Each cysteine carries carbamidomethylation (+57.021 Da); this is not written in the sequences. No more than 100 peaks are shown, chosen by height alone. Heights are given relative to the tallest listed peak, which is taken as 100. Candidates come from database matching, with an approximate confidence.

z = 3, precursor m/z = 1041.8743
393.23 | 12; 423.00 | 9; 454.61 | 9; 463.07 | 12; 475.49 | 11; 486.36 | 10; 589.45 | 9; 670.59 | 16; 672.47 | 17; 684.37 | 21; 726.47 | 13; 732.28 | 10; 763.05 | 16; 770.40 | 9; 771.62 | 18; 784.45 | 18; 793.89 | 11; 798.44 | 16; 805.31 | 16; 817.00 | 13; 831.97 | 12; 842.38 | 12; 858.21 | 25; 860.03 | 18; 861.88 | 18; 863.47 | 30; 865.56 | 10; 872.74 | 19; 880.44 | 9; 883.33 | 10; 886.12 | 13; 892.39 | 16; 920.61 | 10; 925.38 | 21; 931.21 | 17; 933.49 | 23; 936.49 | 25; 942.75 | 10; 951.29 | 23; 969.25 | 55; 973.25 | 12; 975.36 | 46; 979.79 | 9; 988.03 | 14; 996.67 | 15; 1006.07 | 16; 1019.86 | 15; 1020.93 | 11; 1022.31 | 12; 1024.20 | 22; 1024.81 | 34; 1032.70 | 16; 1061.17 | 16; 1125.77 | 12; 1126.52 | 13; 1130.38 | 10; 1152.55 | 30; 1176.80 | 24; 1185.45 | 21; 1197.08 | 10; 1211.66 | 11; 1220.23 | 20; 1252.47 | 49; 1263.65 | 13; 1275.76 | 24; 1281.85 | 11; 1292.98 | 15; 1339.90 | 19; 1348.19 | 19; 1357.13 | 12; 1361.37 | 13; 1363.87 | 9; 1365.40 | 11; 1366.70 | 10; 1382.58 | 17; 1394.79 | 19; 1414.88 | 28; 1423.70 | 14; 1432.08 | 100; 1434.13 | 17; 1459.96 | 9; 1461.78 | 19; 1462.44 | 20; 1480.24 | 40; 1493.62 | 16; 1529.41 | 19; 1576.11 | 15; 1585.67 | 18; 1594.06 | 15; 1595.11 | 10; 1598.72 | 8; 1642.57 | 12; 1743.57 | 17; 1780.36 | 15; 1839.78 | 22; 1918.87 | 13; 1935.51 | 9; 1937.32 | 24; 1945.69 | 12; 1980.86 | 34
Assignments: 684.37 = y7+, 672.47 = y14++, 936.49 = y19++, 1292.98 = y26++, 1357.13 = y27++ +E, 1462.44 = y29++ +PL, 1252.47 = b12+, 1493.62 = b14+ +IQ, 1980.86 = b19+, 1382.58 = b28++, 1432.08 = b29++ +V, 393.23 = b4-H2O+, 1211.66 = b24-H2O++, 1480.24 = b30-H2O++, 925.38 = y10-NH3+ or b18-H2O++
Best hit: SIPLENGLAEDLIQTDASINSGNSGGPLVNK (probable, 90%)
Mods: none | Calculated monoisotopic mass: 3122.5732 Da | Mass error: +8.9 ppm | Precursor neutral mass: 3122.601 Da

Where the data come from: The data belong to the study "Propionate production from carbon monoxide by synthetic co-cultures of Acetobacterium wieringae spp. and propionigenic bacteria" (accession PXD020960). Species in the dataset: Acetobacterium wieringae and Anaerotignum neopropionicum DSM 3847. The sample: strain: Acetobacterium wieringae strain JM + Anaerotignum neopropionicum DSM 3847; material: cell pellet; treatment: carbon monoxide with 20 mM acetate; medium: basal medium with 1 mM formate, 0.1 g/L yeast extract, 20 mM acetate, CO/N2/CO2 (50:30:20) headspace; time: day 15; extract: SDS lysate, in-gel trypsin digest; fraction: gel slice 3. The proteins were cleaved with trypsin. Data were collected with CID fragmentation on LTQ Orbitrap. Expect fragment mass errors of up to 0.5 m/z.